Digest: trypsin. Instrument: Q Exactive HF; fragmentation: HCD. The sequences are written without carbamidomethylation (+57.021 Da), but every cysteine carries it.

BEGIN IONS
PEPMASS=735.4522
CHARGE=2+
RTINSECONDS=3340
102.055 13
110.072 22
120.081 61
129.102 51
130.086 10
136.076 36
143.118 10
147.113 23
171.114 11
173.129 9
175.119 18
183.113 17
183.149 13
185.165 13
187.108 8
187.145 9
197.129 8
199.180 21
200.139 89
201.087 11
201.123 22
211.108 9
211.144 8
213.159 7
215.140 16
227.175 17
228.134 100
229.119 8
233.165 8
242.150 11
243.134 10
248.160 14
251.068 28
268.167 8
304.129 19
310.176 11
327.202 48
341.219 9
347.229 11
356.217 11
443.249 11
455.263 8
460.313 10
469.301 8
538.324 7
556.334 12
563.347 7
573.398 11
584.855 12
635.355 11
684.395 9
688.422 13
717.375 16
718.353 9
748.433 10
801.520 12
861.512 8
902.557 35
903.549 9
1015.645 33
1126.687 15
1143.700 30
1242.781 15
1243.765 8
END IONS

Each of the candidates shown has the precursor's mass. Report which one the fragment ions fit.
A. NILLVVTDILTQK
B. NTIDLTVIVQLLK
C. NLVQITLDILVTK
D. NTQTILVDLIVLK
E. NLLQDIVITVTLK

The answer is C, NLVQITLDILVTK.

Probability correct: 99%
Peaks accounted for:
147.113 → y1
248.160 → y2
347.229 → y3
460.313 → y4
573.398 → y5
688.422 → y6
801.520 → y7
902.557 → y8
1015.645 → y9
1143.700 → y10
1242.781 → y11
228.134 → b2
327.202 → b3
455.263 → b4
129.102 → y1-H2O
130.086 → y1-NH3
1126.687 → y10-NH3
563.347 → y10-H2O(2+)
211.108 → b2-NH3
310.176 → b3-NH3
200.139 → a2
173.129 → internal-VT-CO
183.113 → internal-VT-H2O
185.165 → internal-LV-CO
187.145 → internal-IT-CO
197.129 → internal-IT-H2O
199.180 → internal-IL-CO
201.123 → internal-VT
213.159 → internal-LV
215.140 → internal-IT
227.175 → internal-IL
229.119 → internal-LD
242.150 → internal-QI
341.219 → internal-LVQ
443.249 → internal-ITLD